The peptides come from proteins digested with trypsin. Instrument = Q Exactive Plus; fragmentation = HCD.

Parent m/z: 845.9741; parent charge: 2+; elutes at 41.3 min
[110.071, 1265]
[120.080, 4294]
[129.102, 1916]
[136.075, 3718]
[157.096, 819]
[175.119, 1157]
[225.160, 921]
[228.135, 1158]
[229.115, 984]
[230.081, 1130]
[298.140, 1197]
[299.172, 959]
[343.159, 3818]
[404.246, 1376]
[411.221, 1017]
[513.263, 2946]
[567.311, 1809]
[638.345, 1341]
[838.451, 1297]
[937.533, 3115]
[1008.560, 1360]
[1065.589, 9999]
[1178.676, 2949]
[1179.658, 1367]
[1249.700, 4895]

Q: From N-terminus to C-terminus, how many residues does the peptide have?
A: Length: 18 residues.

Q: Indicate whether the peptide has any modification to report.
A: No, none.

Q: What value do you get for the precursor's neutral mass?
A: Subtract 1.00728 from the m/z and multiply the result by 2: 1689.934 Da.

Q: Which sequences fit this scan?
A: {"GDLGVALGAVSIAYGLSK": "secure"}

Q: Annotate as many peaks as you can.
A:
ion	m/z
y11	1065.589
y13	1249.700
b4	343.159
immonium Y	136.075
y9	937.533
y12	1178.676
b6	513.263
y1-H2O	129.102
y5	567.311
y4	404.246
y10	1008.560
y6	638.345
y8	838.451
internal-GVA	228.135
internal-DL	229.115
internal-GV	157.096

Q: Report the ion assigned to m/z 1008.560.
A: The peak at m/z 1008.560 is the ion y10, which here means the last 10 residues (AVSIAYGLSK), charge 1+.

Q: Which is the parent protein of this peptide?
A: Glycerol-3-phosphate transporter (VC_A0137, Q9KN29), residues 80 to 97.

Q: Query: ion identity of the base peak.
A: Ion: y11. m/z: 1065.589. Corresponds to the last 11 residues (GAVSIAYGLSK), charge 1+.